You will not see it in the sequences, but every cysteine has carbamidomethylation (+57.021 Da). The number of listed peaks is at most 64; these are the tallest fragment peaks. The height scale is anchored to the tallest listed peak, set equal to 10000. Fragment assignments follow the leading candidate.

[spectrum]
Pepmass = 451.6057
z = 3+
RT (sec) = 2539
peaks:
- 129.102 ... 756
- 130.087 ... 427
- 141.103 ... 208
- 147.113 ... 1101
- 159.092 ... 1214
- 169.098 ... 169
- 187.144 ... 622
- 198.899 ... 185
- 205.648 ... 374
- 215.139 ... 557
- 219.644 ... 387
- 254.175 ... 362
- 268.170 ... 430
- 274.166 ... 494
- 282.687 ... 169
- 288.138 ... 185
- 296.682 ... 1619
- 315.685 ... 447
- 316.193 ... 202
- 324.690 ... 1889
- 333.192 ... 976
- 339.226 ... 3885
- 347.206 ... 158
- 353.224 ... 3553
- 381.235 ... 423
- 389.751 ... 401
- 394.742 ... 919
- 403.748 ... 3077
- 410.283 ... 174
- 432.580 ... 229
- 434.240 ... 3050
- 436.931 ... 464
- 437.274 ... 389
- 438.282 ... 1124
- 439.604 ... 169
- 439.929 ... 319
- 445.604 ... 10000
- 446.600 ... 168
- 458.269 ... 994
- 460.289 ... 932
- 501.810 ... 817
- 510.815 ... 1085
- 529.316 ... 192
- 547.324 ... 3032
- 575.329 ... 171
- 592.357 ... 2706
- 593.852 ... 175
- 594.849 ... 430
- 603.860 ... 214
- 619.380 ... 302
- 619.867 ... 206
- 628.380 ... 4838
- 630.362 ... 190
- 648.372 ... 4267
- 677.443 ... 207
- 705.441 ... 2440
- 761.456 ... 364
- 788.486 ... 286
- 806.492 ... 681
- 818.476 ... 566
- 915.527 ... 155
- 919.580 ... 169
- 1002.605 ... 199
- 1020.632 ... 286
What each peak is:
129.102	y1-H2O
130.087	y1-NH3
141.103	a2
147.113	y1
159.092	Imm-W
169.098	b2
187.144	internal LT-CO
215.139	internal LT
219.644	b4 2+
268.170	b5 2+
274.166	y4 2+
296.682	b6 2+
315.685	y5-H2O 2+
324.690	y5 2+
333.192	y2
353.224	b7 2+
381.235	y6 2+
394.742	b8-H2O 2+
403.748	b8 2+
434.240	y3
438.282	b4
445.604	p-H2O 3+
458.269	y8 2+
460.289	b9 2+
501.810	b10-H2O 2+
510.815	b10 2+
529.316	y4-H2O
547.324	y4
575.329	b6-NH3
592.357	b6
594.849	b11-H2O 2+
603.860	b11 2+
619.380	y11-H2O 2+
619.867	y11-NH3 2+
628.380	y11 2+
630.362	y5-H2O
648.372	y5
677.443	a7
705.441	b7
761.456	y6
788.486	b8-H2O
806.492	b8
818.476	y7
915.527	y8
919.580	b9
1002.605	b10-H2O
Sequence: PARIPGLTLTWK (99%)
Molecular formula: C64H105N17O15
Calculated monoisotopic mass: 1351.7976 Da
Share of listed intensity explained: 88%
Bonds covered: 10 of 11
Measured neutral mass: 1351.795 Da

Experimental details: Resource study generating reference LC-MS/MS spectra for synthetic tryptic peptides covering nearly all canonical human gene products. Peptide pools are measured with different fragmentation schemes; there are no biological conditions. Conditions of this sample: run type: standard. The spectra were recorded with HCD fragmentation. The peptides are synthetic standards.